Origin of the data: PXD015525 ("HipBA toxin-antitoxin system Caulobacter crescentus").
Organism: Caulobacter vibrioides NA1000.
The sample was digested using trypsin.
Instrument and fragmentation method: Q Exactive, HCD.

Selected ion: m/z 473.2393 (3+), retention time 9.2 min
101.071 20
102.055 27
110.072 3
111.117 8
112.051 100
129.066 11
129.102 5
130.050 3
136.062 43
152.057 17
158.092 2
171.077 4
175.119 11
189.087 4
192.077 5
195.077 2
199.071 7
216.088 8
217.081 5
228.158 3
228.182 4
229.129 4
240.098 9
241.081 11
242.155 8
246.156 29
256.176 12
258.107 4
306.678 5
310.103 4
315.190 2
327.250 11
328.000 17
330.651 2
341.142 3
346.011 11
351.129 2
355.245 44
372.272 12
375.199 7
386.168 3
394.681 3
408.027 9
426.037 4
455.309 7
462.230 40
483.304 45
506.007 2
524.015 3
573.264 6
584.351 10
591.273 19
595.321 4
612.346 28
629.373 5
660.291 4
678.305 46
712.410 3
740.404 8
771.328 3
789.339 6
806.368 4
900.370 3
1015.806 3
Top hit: RVVQEQSESEAR
Certainty: 99%
Alternative assignments: none in contention
Theoretical neutral mass: 1416.6957 Da; Mass error: +0.2 ppm; Explained intensity: 59%; Bonds covered: 10 of 11; Organism: Caulobacter vibrioides; Precursor neutral mass: 1416.696 Da; Stretches of unproven order: R1-V2
Peak assignments: 101.071 is immonium Q; 102.055 is immonium E; 158.092 is y1-NH3; 175.119 is y1; 189.087 is internal-SE-CO; 199.071 is internal-SE-H2O; 217.081 is internal-SE; 228.182 is a2; 229.129 is y2-NH3; 240.098 is internal-QE-H2O; 242.155 is b4(2+); 246.156 is y2; 256.176 is b2; 258.107 is internal-QE; 306.678 is b5(2+); 327.250 is a3; 330.651 is y6-H2O(2+); 355.245 is b3; 375.199 is y3; 386.168 is internal-QEQ; 394.681 is y7-H2O(2+); 455.309 is a4; 462.230 is y4; 483.304 is b4; 573.264 is y5-H2O; 584.351 is a5; 591.273 is y5; 595.321 is b5-NH3; 612.346 is b5; 660.291 is y6-H2O; 678.305 is y6; 712.410 is a6; 740.404 is b6; 789.339 is y7-NH3; 806.368 is y7